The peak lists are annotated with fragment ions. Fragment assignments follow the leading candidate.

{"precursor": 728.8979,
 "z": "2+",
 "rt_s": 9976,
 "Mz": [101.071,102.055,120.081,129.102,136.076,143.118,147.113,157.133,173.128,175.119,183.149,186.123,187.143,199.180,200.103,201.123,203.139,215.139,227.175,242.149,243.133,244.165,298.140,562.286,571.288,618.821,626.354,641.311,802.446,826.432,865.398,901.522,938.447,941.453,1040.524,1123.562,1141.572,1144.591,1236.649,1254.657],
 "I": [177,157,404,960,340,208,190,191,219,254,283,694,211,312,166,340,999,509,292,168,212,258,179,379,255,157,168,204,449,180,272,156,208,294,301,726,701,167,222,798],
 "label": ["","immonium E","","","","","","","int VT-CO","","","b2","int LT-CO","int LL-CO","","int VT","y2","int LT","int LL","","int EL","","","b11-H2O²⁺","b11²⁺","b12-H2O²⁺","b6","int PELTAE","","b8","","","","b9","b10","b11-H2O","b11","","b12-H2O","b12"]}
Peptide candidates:
* GKPELTAEDVTLLA - 0.99
PTMs: none
Formula: C64H109N15O23
Calculated monoisotopic mass: 1455.7821 Da
Mass error: -0.6 ppm
Bond coverage: 7 of 13
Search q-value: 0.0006
Residues whose order the peaks leave open: G1-K2, P3-T6, A7-E8, L13-A14

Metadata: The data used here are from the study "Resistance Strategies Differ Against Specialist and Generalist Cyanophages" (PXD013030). The sample: organism: Synechococcus; treatment: cyanophage infection. The peptides come from proteins digested with trypsin. Spectra were acquired by HCD fragmentation; the instrument was Q Exactive.